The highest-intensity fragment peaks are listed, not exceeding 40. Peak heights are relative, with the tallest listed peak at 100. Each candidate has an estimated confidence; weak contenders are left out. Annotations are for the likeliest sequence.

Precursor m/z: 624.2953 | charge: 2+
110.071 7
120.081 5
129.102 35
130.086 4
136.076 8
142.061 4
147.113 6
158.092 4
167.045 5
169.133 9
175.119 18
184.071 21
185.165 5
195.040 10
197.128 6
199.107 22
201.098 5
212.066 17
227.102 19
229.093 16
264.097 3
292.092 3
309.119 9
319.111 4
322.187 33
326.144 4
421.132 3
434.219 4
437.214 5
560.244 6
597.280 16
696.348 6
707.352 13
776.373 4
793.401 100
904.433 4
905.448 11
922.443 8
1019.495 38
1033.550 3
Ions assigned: immonium Y 136.076, y1-NH3 158.092, int PV-CO 169.133, y1 175.119, int PV 197.128, int PE-CO 199.107, a2 201.098, b2-NH3 212.066, int PE 227.102, b2 229.093, b3-NH3 309.119, b3 326.144, y3 434.219, y4 597.280, y5 696.348, y6-NH3 776.373, y6 793.401, y7-H2O 904.433, y7 922.443, y8 1019.495
Possible identities: {"NNPEPVYC(+57.02)VR": "confident, 99%"}
Calculated monoisotopic mass: 1246.5765 Da
Explained intensity: 63%
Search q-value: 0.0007

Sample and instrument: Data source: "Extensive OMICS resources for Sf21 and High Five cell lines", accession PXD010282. The study's record names Spodoptera frugiperda and Trichoplusia ni. The sample: strain: Sf21; material: cells; extract: tryptic peptides, high pH reversed-phase prefractionated; method: MaxQuant Andromeda peak list, HCD FTMS. Proteins were digested with trypsin. Multiply charged fragments may be listed at their singly charged m/z, since the data were charge-deconvoluted.